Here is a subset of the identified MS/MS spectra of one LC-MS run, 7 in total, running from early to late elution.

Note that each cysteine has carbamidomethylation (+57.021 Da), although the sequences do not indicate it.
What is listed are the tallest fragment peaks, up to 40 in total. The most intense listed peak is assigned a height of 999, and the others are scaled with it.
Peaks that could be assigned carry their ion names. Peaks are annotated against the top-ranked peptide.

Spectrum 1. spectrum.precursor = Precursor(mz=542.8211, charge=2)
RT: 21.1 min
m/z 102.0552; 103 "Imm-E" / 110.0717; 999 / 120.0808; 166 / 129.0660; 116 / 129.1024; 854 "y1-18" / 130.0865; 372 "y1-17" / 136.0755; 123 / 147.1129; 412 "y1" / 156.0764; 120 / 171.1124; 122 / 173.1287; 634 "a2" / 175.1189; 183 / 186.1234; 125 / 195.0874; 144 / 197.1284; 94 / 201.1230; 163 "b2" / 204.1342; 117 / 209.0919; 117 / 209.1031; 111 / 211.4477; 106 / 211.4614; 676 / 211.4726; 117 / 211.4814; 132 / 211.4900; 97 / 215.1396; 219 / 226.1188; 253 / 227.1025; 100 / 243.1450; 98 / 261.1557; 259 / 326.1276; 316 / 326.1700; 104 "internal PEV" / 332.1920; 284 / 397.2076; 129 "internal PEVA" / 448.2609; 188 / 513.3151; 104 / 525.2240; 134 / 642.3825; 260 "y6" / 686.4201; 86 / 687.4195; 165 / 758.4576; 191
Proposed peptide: SLNKPEVAVK [fairly confident]
Modified residues: none | Error: -1.1 ppm
Probable co-eluting peptide: MGHAGAIIAGGK, charge 2, m/z 541.79; its peaks: y2 204.1342, y3 261.1557, b3 326.1276, y4 332.1920, b6 525.2240, y8 686.4201

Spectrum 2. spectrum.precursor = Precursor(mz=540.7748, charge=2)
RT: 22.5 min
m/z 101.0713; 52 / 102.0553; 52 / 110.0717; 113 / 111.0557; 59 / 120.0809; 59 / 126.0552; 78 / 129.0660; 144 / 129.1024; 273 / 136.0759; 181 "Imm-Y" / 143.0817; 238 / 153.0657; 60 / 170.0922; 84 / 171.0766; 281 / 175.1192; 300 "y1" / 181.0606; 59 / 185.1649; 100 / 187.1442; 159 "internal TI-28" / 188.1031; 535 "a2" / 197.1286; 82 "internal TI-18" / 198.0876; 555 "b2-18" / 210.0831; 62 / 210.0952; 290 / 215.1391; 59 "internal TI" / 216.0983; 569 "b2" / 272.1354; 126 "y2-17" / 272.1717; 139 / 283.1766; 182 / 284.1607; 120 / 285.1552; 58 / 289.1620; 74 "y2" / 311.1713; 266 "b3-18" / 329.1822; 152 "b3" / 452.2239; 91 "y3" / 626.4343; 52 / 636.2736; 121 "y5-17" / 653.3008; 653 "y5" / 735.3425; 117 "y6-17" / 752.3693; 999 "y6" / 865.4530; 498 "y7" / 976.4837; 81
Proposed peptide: NTIVNSYNR [confident]
Modified residues: none | Error: -0.9 ppm

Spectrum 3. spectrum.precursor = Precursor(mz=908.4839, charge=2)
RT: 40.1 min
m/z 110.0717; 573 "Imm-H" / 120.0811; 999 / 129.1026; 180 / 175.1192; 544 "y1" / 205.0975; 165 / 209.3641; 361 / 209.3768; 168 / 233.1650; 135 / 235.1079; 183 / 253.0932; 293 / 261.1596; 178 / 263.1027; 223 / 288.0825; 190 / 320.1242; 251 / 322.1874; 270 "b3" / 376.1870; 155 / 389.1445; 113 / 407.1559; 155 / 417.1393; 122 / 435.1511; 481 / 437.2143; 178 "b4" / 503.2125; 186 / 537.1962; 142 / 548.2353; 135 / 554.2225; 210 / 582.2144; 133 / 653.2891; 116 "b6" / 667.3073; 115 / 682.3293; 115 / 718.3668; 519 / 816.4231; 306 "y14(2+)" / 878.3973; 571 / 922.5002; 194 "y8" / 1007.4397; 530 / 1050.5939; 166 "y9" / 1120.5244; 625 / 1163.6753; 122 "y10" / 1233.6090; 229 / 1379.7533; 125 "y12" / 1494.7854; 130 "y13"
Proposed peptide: ALHDSELKELSALAYR [fairly confident]
Modified residues: none | Error: +0.3 ppm
Probable co-eluting peptide: FGDDFLLECPCTGKR, charge 2, m/z 907.91; its peaks: b2 205.0975, b3 320.1242, b4 435.1511, y6 718.3668, y7 878.3973, y8 1007.4397, y9 1120.5244, y10 1233.6090

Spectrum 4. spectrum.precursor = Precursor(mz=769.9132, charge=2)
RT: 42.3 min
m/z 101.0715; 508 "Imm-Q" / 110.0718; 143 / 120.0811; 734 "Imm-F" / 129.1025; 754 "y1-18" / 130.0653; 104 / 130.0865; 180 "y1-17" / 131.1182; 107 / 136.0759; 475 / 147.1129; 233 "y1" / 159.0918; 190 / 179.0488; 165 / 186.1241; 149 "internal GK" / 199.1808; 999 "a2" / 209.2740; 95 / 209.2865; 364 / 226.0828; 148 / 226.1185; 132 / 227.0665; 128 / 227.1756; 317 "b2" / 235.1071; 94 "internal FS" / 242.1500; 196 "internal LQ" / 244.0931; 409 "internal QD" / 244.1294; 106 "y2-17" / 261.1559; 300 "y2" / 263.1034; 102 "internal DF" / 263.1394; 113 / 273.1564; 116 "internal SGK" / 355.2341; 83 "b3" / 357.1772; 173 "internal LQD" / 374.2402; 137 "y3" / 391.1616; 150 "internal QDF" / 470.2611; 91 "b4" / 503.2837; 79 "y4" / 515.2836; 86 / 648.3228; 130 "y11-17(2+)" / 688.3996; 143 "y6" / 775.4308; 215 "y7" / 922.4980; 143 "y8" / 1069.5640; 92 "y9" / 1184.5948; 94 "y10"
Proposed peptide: LLQDFFSGKELNK [confident]
Modified residues: none | Error: -1.4 ppm

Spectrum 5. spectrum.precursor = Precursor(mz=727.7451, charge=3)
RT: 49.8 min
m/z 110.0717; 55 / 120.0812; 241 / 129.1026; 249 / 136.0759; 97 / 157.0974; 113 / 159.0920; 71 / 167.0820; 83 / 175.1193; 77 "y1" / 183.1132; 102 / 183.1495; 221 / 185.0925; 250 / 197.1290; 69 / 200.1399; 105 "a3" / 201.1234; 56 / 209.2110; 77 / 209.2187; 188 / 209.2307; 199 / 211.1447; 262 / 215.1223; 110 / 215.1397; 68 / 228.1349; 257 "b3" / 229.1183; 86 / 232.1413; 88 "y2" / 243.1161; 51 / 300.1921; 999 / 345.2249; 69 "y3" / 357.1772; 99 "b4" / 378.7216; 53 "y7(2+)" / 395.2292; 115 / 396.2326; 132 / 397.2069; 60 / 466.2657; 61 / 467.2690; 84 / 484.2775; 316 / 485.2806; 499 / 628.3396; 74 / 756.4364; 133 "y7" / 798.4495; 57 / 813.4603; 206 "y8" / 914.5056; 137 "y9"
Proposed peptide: AGVEITDKLINLTGPNSIIGR [fairly confident]
Modified residues: none | Error: -1.4 ppm

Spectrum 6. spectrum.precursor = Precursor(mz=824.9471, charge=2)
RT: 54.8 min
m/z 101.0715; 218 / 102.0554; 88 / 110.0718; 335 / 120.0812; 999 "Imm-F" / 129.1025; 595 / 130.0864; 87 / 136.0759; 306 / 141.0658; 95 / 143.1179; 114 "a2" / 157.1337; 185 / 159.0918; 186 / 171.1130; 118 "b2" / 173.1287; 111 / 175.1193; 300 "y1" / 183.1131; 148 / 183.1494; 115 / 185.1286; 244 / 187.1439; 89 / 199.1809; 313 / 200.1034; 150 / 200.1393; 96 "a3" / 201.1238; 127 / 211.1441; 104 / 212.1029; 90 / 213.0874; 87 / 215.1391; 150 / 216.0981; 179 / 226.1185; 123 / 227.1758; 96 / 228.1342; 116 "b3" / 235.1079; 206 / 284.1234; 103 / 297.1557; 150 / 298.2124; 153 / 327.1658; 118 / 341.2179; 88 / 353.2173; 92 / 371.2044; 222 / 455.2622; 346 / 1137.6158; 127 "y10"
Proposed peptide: IGGGGGLGSMFADILKR [fairly confident]
Modified residues: none | Error: +1.8 ppm

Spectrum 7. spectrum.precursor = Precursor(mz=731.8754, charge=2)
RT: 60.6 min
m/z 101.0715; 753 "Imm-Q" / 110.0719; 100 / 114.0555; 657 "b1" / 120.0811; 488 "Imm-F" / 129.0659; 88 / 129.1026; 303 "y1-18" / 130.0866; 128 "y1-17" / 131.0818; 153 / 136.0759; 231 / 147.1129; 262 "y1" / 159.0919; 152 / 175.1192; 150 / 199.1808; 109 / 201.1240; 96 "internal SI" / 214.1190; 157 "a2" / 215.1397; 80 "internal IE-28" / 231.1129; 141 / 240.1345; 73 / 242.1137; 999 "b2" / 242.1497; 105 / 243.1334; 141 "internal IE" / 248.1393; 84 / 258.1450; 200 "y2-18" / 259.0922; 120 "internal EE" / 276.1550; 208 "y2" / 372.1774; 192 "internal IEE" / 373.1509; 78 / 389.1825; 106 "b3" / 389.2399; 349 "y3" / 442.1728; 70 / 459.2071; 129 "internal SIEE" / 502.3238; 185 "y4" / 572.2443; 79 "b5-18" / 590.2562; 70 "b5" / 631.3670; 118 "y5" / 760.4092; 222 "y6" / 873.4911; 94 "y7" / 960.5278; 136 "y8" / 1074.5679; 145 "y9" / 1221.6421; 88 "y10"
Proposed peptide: [+42.0106]-AQFNSIEEILEK [confident]
Modified residues: acetylation on the N-terminus | Error: +0.8 ppm

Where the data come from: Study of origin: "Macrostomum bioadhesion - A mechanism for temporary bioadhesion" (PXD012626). The analysed material came from Macrostomum lignano. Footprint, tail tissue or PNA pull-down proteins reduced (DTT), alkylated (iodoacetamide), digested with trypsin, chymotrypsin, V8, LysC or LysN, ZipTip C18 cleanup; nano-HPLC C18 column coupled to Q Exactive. Protease: trypsin. The instrument in this experiment was Q Exactive; ions were fragmented by HCD.